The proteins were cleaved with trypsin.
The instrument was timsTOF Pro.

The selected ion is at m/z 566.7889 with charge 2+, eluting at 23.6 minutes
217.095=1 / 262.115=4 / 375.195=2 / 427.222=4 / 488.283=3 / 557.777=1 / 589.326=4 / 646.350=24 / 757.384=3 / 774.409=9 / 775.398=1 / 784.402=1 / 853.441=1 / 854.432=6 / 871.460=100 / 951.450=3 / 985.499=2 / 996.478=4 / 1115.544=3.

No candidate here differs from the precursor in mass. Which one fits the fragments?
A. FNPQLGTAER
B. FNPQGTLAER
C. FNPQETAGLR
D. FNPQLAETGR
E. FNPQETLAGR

Which one? B, FNPQGTLAER.

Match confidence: confident
Fragment matches:
- b2, 262.115
- y3, 375.195
- y8-H2O 2+, 427.222
- y4, 488.283
- precursor-H2O 2+, 557.777
- y5, 589.326
- y6, 646.350
- y7-NH3, 757.384
- y7, 774.409
- y8-H2O, 853.441
- y8-NH3, 854.432
- y8, 871.460
- y9, 985.499